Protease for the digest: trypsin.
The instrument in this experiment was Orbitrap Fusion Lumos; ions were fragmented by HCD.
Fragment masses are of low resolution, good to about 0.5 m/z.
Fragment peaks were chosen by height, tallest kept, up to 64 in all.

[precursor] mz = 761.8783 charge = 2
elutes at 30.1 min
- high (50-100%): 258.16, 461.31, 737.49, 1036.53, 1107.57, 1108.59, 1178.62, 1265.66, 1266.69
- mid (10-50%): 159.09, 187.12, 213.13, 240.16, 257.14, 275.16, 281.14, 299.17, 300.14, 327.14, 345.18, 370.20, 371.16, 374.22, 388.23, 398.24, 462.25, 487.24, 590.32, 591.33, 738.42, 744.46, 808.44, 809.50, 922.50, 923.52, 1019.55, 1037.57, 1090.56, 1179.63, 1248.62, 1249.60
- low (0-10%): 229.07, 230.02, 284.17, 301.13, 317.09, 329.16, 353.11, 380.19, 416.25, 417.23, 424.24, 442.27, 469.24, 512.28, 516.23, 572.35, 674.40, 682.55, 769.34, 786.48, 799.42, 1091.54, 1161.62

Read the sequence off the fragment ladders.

The neutral mass calculated from the precursor m/z 761.8783 and charge 2+ is 1521.742 Da.

y fragments, read from the C-terminus, starting with one water and one proton (19.018):
y2 275.16: +256.14 = tentatively K/Q + K/Q
y3 374.22: +99.06 = V
y4 461.31: +87.09 = S
y5 590.32: +129.01 = E
y6 737.49: +147.17 = F
y7 808.44: +70.95 = A
y8 922.50: +114.06 = N
y9 1036.53: +114.03 = N
y10 1107.57: +71.04 = A
y11 1178.62: +71.05 = A
y12 1265.66: +87.04 = S
What is left from the last y ion to MH+: 257.09 = a gap that fits A + W, or E + K/Q, or R + T (order open)

Start at 1.007 (a proton) and follow the b series from the N-terminus:
b2 159.09: +158.08 = a gap that fits A + S, or G + T (order open)
b3 258.16: +99.07 = V
b4 345.18: +87.02 = S
b5 416.25: +71.07 = A
b6 487.24: +70.99 = A
b ion 786.48: +299.24 = a gap that fits L/I + W (order open)
b ion 1248.62: +462.14 = an open gap
Gap from the last b ion to MH+ - H2O: 256.12 = tentatively K/Q + K/Q

So far the sequence reads (158.08 Da)VSAANNAFESV(256.14 Da), with masses in place of the unread parts.

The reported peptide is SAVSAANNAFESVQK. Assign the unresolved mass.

The gap of 158.08 is SA, calculated 158.069.
The gap of 256.14 is QK, calculated 256.154.
Calculated mass 1521.742 Da; observed 1521.742 Da.

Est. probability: 0.99
Fragment ions: b2 (159.09) | b3-H2O (240.16) | y2-H2O (257.14) | b3 (258.16) | y2 (275.16) | b4-H2O (327.14) | b4 (345.18) | y3 (374.22) | a5 (388.23) | b5-H2O (398.24) | b5 (416.25) | y4 (461.31) | y4 iso1 (462.25) | b6-H2O (469.24) | b6 (487.24) | y5-H2O (572.35) | y5 (590.32) | y5 iso1 (591.33) | y6 (737.49) | y6 iso1 (738.42) | b9-NH3 (769.34) | b9 (786.48) | y7 (808.44) | y7 iso1 (809.50) | y8 (922.50) | y8 iso1 (923.52) | y9-NH3 (1019.55) | y9 (1036.53) | y9 iso1 (1037.57) | y10-NH3 (1090.56) | y10-NH3 iso1 (1091.54) | y10 (1107.57) | y10 iso1 (1108.59) | y11-NH3 (1161.62) | y11 (1178.62) | y11 iso1 (1179.63) | b13 (1248.62) | b13 iso1 (1249.60) | y12 (1265.66) | y12 iso1 (1266.69)